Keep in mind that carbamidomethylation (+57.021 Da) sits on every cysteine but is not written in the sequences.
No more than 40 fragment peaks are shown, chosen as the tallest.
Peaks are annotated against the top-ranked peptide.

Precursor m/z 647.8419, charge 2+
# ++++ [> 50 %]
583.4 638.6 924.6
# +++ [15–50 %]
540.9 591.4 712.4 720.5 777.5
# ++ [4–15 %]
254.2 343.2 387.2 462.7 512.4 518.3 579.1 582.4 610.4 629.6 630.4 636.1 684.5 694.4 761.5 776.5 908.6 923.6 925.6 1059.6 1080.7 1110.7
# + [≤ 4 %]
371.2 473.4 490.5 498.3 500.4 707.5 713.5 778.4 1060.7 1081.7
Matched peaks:
254.2 b3-H2O
343.2 a4
371.2 b4
387.2 y3
462.7 y8++
490.5 a5
500.4 b5-H2O
512.4 y9++
518.3 b5
540.9 y10++
582.4 y11-H2O++
583.4 y5
591.4 y11++
638.6 precursor-H2O++
684.5 a7
694.4 b7-H2O
712.4 b7
713.5 b7 isotope
720.5 y6
777.5 y7
778.4 y7 isotope
908.6 b9
924.6 y8
925.6 y8 isotope
1080.7 y10
1081.7 y10 isotope
1110.7 b11
Shortlist:
1) LTGVFGHPVSDR[+10.0083] - 99%
Formula: C51[13C]6H89N13[15N]4O17; Matched intensity: 85%; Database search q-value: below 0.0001; Stretches of unproven order: P8-V9, S10-D11

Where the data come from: In terms of species, the sample is from Staphylococcus aureus subsp. aureus str. Newman. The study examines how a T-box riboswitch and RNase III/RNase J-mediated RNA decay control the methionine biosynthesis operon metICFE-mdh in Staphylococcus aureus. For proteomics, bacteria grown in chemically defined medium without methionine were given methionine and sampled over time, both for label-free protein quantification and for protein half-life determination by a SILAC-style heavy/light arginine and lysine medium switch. Experimental condition: strain: Newman; material: cells; medium: chemically defined medium without methionine; treatment: methionine addition after methionine deprivation; dose: 10 mM methionine. Cleavage enzyme: trypsin. Low-resolution MS/MS; allow 0.5 m/z on fragment masses.